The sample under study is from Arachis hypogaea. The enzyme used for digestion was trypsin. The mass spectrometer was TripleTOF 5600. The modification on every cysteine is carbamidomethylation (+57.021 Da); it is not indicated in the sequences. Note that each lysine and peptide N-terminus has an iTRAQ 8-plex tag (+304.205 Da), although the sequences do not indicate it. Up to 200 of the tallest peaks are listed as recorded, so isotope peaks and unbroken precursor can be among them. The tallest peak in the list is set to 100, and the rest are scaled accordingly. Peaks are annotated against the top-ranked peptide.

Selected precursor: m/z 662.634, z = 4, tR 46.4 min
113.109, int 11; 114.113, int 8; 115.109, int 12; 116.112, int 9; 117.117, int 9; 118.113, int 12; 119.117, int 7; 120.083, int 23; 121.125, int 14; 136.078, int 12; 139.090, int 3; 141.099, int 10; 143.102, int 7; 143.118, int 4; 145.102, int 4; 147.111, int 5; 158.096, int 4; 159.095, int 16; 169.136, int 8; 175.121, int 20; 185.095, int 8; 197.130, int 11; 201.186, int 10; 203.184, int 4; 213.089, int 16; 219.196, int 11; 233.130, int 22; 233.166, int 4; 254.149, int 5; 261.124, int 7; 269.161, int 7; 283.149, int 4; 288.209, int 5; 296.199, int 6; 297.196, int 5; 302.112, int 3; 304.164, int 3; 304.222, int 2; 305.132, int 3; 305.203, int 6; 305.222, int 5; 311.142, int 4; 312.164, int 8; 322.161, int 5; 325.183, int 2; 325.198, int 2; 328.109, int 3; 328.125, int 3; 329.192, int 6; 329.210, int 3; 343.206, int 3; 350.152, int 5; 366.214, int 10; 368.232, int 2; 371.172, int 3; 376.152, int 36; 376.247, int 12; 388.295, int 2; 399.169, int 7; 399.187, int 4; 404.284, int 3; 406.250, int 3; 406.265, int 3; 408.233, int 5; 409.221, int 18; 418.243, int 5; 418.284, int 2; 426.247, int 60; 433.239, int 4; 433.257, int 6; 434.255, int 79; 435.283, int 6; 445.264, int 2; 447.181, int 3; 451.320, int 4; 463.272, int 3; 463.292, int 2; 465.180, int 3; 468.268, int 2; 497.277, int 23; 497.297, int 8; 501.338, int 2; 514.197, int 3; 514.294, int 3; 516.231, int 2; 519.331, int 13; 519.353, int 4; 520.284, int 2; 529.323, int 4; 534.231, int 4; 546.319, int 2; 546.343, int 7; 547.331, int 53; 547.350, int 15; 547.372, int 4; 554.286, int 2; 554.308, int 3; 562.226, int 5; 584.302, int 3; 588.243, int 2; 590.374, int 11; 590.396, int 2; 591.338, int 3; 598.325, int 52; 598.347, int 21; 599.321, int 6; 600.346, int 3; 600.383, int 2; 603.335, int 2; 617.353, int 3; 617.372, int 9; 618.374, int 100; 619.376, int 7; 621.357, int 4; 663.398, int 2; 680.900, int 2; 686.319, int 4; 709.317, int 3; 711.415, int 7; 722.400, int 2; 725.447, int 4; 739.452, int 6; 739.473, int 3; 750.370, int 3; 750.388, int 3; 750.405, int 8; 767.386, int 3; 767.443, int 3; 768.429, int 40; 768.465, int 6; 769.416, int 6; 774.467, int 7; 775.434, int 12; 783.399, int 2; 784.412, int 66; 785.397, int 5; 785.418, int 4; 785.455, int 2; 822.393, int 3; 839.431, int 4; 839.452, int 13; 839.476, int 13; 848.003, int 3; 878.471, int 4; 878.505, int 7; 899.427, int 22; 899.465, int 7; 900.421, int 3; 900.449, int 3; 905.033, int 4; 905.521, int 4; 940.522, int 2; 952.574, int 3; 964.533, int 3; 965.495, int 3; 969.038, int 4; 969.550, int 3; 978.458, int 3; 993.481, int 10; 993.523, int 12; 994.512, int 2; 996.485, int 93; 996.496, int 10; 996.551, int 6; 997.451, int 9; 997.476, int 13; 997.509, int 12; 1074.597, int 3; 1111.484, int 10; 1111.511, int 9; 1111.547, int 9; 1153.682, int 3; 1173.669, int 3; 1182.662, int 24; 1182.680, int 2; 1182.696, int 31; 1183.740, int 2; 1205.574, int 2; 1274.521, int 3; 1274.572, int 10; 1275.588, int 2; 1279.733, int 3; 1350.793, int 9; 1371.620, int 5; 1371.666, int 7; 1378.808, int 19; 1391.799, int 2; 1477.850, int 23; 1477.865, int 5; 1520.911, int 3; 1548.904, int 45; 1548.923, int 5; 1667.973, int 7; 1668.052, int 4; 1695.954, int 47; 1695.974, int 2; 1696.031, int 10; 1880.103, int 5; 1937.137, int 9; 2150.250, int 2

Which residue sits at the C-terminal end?
Residue: arginine (R).

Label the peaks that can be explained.
175.12 y1 +R; 329.19 y3 +PG; 426.25 y4 +P; 497.28 y5 +A; 598.33 y6 +T; 711.42 y7 +L; 768.43 y8 +G; 839.48 y9 +A; 952.57 y10 +I; 376.25 b1 +A; 621.36 b4 +SGT; 750.41 b5 +E; 1182.70 b6 +K; 1279.73 b7 +P; 1378.81 b8 +V; 1477.87 b9 +V; 739.45 b9^2; 1548.92 b10 +A; 1695.97 b11 +F; 905.03 b12^2 +I; 1880.10 b13 +A; 1937.14 b14 +G; 158.10 y1-NH3; 312.16 y3-NH3; 408.23 y4-H2O; 409.22 y4-NH3; 468.27 y10-NH3^2; 1350.79 y14-H2O; 445.26 b2-H2O; 603.34 b4-H2O; 680.90 b8-H2O^2; 435.28 a2; 722.40 a5; 296.20 internal PVV; 663.40 internal TEK; 113.11 tag reporter; 114.11 tag reporter; 115.11 tag reporter; 116.11 tag reporter; 117.12 tag reporter; 118.11 tag reporter; 119.12 tag reporter

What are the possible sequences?
  ASGTEKPVVAFIAGLTAPPGR, near certain, 99%

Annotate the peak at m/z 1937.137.
The ion observed at m/z 1937.137 is b14. It represents the first 14 residues (ASGTEKPVVAFIAG), charge 1+.

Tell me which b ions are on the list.
b1, b4, b5, b6, b7, b8, b9, b10, b11, b12, b13 and b14.

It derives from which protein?
Succinate--CoA ligase [ADP-forming] subunit alpha, mitochondrial (Ahy_B05g074385, A0A444YYS4), residues 256 to 276; number of other genes with the same peptide: 1.